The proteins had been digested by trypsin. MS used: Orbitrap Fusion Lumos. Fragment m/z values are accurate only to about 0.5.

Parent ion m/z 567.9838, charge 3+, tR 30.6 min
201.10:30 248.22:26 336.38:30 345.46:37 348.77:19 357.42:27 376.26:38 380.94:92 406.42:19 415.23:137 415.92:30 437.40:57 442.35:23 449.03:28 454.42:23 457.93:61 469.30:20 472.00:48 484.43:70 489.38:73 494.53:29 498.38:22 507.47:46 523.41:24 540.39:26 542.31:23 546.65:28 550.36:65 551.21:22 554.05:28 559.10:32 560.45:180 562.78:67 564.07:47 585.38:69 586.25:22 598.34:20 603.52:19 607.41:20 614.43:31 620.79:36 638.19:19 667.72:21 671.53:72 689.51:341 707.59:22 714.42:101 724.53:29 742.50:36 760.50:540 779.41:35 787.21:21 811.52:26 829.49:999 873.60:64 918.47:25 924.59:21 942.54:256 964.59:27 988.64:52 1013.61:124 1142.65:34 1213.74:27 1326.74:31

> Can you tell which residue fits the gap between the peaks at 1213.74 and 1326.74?
The gap equals 113.00 and corresponds to leucine or isoleucine (L/I), which has a residue mass of 113.08.

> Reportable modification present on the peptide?
None.

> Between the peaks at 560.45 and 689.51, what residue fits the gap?
Taking the difference yields 129.06, in agreement with glutamate (E), residue mass 129.04.

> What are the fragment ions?
248.22 → y2
376.26 → y3
380.94 → y7^2
415.23 → b7^2
437.40 → y8^2
472.00 → b8^2
484.43 → b4
489.38 → y4
507.47 → b9^2
560.45 → y5
585.38 → b5
586.25 → b5 13C
671.53 → y6-H2O
689.51 → y6
714.42 → b6
742.50 → y7-H2O
760.50 → y7
829.49 → b7
873.60 → y8
942.54 → b8
988.64 → y9
1013.61 → b9
1142.65 → b10
1213.74 → b11
1326.74 → b12

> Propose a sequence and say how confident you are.
VREVTEDIAEALKTK 99%

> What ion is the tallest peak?
Identity of m/z 829.49: b7 - the first 7 residues (VREVTED), charge 1+.

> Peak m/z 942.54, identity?
The signal at m/z 942.54 is annotated b8: the first 8 residues (VREVTEDI), charge 1+.

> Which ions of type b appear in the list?
b4, b5, b6, b7, b8, b9, b10, b11 and b12.